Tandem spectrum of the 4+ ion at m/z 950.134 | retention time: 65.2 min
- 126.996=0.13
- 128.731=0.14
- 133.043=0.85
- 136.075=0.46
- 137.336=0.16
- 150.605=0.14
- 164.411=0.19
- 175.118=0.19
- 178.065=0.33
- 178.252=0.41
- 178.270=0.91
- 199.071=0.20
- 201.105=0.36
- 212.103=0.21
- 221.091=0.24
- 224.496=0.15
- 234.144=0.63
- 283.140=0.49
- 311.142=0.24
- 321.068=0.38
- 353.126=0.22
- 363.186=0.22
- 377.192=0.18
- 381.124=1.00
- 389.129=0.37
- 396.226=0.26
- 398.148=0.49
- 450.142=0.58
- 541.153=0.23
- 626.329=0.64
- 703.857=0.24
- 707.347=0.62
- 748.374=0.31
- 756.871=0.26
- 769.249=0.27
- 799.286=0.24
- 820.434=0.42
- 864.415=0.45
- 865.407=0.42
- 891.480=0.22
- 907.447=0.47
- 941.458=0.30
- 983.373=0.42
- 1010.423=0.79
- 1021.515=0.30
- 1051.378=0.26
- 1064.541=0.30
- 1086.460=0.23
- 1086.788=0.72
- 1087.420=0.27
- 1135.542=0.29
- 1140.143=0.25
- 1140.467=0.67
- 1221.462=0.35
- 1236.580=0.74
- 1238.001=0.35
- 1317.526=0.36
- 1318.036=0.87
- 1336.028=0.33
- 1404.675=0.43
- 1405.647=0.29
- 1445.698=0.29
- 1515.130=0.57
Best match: YGC[+57.0215]C[+57.0215]PMPNAIC[+57.0215]C[+57.0215]SDHLHC[+57.0215]C[+57.0215]PQDTVC[+57.0215]DLIQ[+0.9840]SK
Match confidence: high, 90%
PTMs: carbamidomethylation on C3, carbamidomethylation on C4, carbamidomethylation on C11, carbamidomethylation on C12, carbamidomethylation on C18, carbamidomethylation on C19, carbamidomethylation on C25 and deamidation on Q29; Explained intensity: 42%; Protein: Progranulin (Grn, P28798); Location: 228-258; Protein's organism: Mus musculus
Fragment annotation: y(2) 234.144, y(3) 363.186, y(7) 864.415, y(9) 1064.541, y(12) 1404.675, y(21)^2+ 1317.526, y(25)^2+ 1515.130, y(25)^3+ 1010.423, y(27)^3+ 1086.460, b(2) 221.091, b(3) 381.124, b(4) 541.153, b(6) 769.249, b(9) 1051.378, a(3) 353.126, internal PNA 283.140, internal C[+57.0215]PM 389.129, internal PNAI 396.226, imm(C(cam)) 133.043, imm(Y) 136.075, y(27)^3+ isotope 1086.788, y(21)^2+ isotope 1318.036

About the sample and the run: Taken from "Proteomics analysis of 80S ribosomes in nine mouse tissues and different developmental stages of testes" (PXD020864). Species: Mus musculus. Digestion of the proteins employed trypsin. Fragmentation by HCD; spectra measured on Orbitrap Fusion Lumos.